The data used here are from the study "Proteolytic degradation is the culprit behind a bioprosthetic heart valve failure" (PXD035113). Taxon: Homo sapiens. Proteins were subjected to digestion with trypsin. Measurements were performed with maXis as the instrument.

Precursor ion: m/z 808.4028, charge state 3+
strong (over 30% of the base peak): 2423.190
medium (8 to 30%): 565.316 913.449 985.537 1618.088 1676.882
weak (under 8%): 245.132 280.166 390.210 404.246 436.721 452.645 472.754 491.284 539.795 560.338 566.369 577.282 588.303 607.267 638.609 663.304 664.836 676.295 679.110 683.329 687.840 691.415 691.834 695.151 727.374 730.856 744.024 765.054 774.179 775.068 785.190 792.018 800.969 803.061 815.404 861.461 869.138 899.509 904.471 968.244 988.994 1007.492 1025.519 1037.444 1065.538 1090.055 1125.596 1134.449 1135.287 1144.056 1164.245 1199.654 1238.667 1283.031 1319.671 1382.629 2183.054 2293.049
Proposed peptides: {"MLEEIMK(+57.02)YEASILTHDSSIR": "speculative, 20%", "MLEEIMKYE(+57.02)ASILTHDSSIR": "speculative, 15%"}
Positional isomers that this scan does not fully resolve.
Observed mass: 2422.187 Da
Annotation for the first candidate:
y7	815.40
y11	1199.65
y12^2	664.84
y14	1676.88
y15^2	904.47
y17^2	1025.52
y18^2	1090.06
b2	245.13
b11	1382.63
b11^2	691.83